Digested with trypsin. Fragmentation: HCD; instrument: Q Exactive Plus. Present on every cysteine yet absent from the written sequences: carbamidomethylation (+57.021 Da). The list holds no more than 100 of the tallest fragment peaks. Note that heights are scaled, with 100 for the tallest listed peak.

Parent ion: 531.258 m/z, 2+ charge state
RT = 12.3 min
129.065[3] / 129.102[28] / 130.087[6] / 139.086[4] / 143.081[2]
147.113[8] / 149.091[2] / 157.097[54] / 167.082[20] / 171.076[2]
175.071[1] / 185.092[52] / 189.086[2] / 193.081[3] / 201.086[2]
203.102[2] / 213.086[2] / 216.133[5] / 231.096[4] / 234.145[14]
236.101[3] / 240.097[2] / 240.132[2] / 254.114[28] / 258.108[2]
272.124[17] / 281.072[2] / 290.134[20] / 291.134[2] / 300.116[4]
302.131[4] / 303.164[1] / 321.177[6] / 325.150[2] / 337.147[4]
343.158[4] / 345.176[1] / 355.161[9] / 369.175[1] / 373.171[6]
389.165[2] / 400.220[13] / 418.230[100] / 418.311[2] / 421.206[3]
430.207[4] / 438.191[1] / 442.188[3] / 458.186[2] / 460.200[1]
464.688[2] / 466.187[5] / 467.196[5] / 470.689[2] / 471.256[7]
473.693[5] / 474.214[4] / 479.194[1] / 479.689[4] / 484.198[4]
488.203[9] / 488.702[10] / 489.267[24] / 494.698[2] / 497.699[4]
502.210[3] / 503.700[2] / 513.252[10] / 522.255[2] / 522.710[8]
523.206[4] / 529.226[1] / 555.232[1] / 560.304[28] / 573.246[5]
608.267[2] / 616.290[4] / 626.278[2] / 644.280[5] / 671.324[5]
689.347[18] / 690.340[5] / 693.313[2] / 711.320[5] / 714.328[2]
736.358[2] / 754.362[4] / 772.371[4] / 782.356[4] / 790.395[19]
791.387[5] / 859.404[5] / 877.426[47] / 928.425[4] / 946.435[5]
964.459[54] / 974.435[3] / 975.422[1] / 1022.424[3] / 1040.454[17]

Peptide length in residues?
Residue count: 11.

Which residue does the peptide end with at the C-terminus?
That is lysine (K).

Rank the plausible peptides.
PSSTEAAPSSK - 99%

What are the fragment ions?
y1-H2O: 129.102
y1-NH3: 130.087
internal AA: 143.081
y1: 147.113
a2: 157.097
b2-H2O: 167.082
internal ST-H2O: 171.076
internal SS: 175.071
b2: 185.092
internal ST: 189.086
internal EA: 201.086
internal TE-CO: 203.102
internal TE-H2O: 213.086
y2-H2O: 216.133
internal TE: 231.096
y2: 234.145
b3-H2O: 254.114
b3: 272.124
y3-H2O: 303.164
y3: 321.177
y7^2+: 345.176
b4-H2O: 355.161
internal EAAP: 369.175
b4: 373.171
internal STEA: 389.165
y4-H2O: 400.220
y4: 418.230
y9-H2O^2+: 430.207
y5-H2O: 471.256
y5: 489.267
b5: 502.210
precursor-H2O^2+: 522.255
y6: 560.304
b6: 573.246
b7-H2O: 626.278
y7: 689.347
y8: 790.395
y9: 877.426
y10: 964.459

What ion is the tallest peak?
m/z 418.230 = y4; the last 4 residues (PSSK), charge 1+.

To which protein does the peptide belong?
Brain acid soluble protein 1 (BASP1, P80724), residues 174 to 184.